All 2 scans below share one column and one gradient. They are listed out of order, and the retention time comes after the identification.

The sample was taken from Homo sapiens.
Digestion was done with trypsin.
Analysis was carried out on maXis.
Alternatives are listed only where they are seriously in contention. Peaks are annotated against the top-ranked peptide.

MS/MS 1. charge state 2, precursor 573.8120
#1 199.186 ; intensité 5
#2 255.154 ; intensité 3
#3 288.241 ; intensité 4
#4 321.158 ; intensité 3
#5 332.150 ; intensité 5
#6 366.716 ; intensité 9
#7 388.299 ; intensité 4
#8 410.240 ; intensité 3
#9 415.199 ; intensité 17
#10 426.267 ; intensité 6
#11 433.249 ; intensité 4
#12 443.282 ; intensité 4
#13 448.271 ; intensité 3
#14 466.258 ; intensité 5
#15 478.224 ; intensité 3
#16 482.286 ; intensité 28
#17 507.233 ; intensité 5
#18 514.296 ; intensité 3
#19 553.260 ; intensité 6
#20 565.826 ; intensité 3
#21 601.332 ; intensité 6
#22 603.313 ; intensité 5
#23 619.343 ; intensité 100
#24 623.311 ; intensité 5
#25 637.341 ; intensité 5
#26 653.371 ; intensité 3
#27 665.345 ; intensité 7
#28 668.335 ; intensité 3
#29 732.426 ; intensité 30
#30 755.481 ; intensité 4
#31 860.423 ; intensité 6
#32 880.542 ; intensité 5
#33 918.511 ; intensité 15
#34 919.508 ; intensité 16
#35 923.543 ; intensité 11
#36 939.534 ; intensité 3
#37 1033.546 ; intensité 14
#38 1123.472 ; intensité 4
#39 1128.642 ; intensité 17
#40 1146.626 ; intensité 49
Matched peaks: {"y4": 482.286, "y5": 619.343, "y6": 732.426, "y6++": 366.716, "y7": 918.511, "y8": 1033.546, "b3": 415.199, "b5": 665.345, "prec": 1146.626, "internal-HGH": 332.150, "y7 isotope": 919.508}
Suggested sequence: LDWIHGHIR, probability 99%
Elution time: 22.8 minutes

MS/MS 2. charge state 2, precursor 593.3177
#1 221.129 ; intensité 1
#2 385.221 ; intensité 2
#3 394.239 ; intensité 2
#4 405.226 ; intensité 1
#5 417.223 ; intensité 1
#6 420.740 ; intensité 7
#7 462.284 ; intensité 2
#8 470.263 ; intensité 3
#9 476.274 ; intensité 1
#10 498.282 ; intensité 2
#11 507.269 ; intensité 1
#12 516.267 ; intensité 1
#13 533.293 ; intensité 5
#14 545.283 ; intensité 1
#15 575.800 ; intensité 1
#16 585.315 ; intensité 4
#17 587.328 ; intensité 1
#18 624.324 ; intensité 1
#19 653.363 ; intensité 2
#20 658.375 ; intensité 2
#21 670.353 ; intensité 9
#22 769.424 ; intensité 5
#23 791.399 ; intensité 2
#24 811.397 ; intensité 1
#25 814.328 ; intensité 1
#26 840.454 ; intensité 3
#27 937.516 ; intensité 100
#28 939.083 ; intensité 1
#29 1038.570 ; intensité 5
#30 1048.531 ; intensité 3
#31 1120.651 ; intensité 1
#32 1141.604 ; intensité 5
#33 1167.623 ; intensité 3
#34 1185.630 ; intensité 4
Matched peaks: {"y5": 533.293, "y6": 670.353, "y7": 769.424, "y7++": 385.221, "y8": 840.454, "y8++": 420.740, "y9": 937.516, "y10": 1038.570, "b8": 811.397, "y5-NH3": 516.267, "a2": 221.129, "prec": 1185.630, "internal-PAVH": 405.226}
Suggested sequence: FTPAVHASLDK, probability 99%
Elution time: 41.2 minutes